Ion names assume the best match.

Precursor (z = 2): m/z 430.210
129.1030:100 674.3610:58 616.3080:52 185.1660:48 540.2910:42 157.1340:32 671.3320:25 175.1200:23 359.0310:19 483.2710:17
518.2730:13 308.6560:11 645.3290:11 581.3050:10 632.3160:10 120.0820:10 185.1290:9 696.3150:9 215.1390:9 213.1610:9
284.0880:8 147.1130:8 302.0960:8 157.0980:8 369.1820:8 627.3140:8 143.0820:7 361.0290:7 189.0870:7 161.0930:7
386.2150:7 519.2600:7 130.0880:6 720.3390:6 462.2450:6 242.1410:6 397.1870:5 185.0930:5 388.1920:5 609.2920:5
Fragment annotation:
y1 +R: 175.1200
y3 +PN: 386.2150
y4 +P: 483.2710
y4 2+: 242.1410
y5 +G: 540.2910
y6 +M: 671.3320
b2 +ST: 189.0870
y3-NH3: 369.1820
a2: 161.0930
Proposed sequence: STMGPPNR
Confidence in the match: very high
Modifications: none
Calculated mass: 858.4018 Da
Matched intensity: 22%
Backbone bonds with an ion: 5 of 7
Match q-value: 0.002
Protein match: Large ribosomal subunit protein uL1x (RPL10AC, P59231)
Position in protein: 208-215

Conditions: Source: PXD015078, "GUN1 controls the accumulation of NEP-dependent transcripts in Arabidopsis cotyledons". The analysed material came from Arabidopsis thaliana. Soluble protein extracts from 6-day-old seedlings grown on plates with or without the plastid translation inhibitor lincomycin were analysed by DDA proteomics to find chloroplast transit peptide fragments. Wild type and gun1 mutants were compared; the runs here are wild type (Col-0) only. Sample conditions: strain: Col-0; genotype: wild type; material: seedlings (cotyledons); treatment: none (no lincomycin); time: 6 days after sowing; extract: soluble protein fraction. The protein sample was treated with trypsin for digestion. Note that the instrument was Q Exactive.